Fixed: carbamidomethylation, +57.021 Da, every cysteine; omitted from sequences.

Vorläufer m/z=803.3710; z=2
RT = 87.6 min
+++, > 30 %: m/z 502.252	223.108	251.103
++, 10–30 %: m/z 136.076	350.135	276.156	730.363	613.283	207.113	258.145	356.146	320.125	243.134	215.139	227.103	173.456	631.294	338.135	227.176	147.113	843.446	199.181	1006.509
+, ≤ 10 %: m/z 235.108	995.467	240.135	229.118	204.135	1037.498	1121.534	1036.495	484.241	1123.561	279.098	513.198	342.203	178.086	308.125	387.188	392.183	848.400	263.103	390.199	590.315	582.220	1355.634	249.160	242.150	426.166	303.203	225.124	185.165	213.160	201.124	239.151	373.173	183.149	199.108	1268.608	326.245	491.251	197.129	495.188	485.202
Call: SYSFDYIVEPEEK
Probability: 0.99
Lower-ranked matches: none
PTMs: none
Elemental formula: C74H104N14O26
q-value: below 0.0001
Residues whose order the peaks leave open: S1-Y2, P10-E11
Labelled peaks: 147.113 y1 +K; 276.156 y2 +E; 502.252 y4 +PE; 631.294 y5 +E; 730.363 y6 +V; 843.446 y7 +I; 1006.509 y8 +Y; 1121.534 y9 +D; 1268.608 y10 +F; 1355.634 y11 +S; 251.103 b2 +SY; 338.135 b3 +S; 485.202 b4 +F; 258.145 y2-H2O; 387.188 y3-H2O; 484.241 y4-H2O; 613.283 y5-H2O; 320.125 b3-H2O; 582.220 b5-H2O; 223.108 a2; 185.165 int IV-CO; 199.108 int EP-CO; 201.124 int VE-CO; 207.113 int SF-CO; 213.160 int IV; 227.103 int EP; 229.118 int VE; 235.108 int SF; 263.103 int FD; 279.098 int DY; 342.203 int IVE; 350.135 int SFD; 356.146 int EPE; 392.183 int DYI; 426.166 int FDY; 491.251 int DYIV; 513.198 int YSFD; 136.076 imm. Y

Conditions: Sample organism: Fusobacterium nucleatum subsp. nucleatum ATCC 23726. Cleavage enzyme: trypsin. How were the spectra acquired? On Orbitrap Fusion, using HCD.